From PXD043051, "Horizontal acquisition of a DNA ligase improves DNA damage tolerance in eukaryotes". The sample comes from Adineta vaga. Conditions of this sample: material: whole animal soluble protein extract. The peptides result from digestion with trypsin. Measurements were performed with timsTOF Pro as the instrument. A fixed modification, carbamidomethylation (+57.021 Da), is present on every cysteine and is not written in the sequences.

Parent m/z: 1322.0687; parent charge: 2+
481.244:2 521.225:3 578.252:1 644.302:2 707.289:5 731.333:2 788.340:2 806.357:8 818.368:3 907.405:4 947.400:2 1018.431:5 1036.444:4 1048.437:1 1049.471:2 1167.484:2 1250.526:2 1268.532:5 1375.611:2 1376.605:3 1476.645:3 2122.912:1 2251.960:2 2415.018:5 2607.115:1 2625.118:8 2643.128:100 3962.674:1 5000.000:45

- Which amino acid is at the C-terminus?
  Lysine [K].

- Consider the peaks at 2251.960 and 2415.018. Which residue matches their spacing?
  The step is 163.058; tyrosine (Y) has residue mass 163.063 and matches it.

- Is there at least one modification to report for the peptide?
  No, none.

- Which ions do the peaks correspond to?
  2643.13	precursor
806.36	b7
1268.53	b11
2415.02	y22
707.29	b6
1018.43	b9-18
907.41	b8
1036.44	b9
521.23	b4
1476.65	y14
818.37	y8
788.34	b7-18
644.30	y6
481.24	y5
2251.96	y21
731.33	y7
947.40	y9
1167.48	b10
1250.53	b11-18
1375.61	y13
2122.91	y20
578.25	b5

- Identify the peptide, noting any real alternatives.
  EVYEGEVTEMTPTETESSYGGYGK, probability 99%

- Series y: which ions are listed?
  y5, y6, y7, y8, y9, y13, y14, y20, y21 and y22.

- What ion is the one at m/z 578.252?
  m/z 578.252 is identified as b5, representing the first 5 residues (EVYEG), charge 1+.